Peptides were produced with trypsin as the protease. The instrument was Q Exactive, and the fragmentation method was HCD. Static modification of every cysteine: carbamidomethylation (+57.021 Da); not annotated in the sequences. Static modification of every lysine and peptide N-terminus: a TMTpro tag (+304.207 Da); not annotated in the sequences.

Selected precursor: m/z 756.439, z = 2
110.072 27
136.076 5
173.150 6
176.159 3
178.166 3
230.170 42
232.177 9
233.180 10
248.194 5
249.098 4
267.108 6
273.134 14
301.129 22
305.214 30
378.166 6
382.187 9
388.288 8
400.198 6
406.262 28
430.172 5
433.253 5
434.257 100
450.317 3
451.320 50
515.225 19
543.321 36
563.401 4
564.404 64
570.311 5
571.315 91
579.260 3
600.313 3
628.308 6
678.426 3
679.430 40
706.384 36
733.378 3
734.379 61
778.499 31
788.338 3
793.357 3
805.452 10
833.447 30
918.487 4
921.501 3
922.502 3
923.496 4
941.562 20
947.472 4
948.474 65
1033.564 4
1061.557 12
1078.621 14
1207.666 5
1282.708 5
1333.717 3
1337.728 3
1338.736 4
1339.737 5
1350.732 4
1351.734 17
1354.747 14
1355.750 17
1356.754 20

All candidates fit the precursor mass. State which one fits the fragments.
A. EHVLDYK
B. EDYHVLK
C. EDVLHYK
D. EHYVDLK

Candidate D. b and y ions matched in the spectrum: 6 for A, 6 for B, 4 for C and 12 for D.

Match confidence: very strong, 99%
Peak labels: {"434.257": "b1", "571.315": "b2", "948.474": "b5", "564.404": "y2", "734.379": "b3", "451.320": "y1", "679.430": "y3", "706.384": "a3", "543.321": "a2", "778.499": "y4", "305.214": "intact tag", "833.447": "b4", "406.262": "a1", "110.072": "imm(H)", "301.129": "internal HY", "941.562": "y5", "515.225": "internal HYVD", "1078.621": "y6", "273.134": "internal HY-CO", "1061.557": "b6", "805.452": "a4", "400.198": "internal HYV", "378.166": "internal YVD", "136.076": "imm(Y)", "1033.564": "a6"}